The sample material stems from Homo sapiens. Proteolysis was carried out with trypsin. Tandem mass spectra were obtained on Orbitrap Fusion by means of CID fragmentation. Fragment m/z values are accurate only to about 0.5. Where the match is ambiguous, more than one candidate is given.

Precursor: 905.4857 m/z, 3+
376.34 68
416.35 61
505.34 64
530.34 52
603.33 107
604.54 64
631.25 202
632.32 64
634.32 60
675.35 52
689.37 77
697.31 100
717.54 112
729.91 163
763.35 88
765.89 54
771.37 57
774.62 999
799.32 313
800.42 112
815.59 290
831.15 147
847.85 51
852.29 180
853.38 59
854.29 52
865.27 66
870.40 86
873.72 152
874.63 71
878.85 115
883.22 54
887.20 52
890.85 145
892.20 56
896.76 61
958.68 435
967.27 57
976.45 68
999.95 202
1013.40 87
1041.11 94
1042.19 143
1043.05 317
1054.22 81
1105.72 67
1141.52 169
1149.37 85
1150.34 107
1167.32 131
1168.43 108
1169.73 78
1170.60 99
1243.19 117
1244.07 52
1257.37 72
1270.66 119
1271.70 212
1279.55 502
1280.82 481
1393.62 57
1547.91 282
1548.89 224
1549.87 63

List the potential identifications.
  (tmt)-GEGGTPAPASLPGGSK(tmt)EEEEK(tmt) (very strong, 99%)

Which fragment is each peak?
y(1): 376.34
b(2): 416.35
y(2): 505.34
b(4): 530.34
a(5): 603.33
b(5): 631.25
b(5) isotope: 632.32
y(3): 634.32
y(8)++: 697.31
y(4): 763.35
a(7): 771.37
y(10)++: 774.62
b(7): 799.32
b(7) isotope: 800.42
y(11)++: 831.15
y(5): 892.20
y(14)++: 958.68
b(17)++: 976.45
b(18)++: 1041.11
y(16)++: 1043.05
b(10): 1054.22
b(19)++: 1105.72
y(19)++: 1150.34
b(11): 1167.32
b(11) isotope: 1168.43
y(8): 1393.62
y(10): 1547.91
y(10) isotope: 1548.89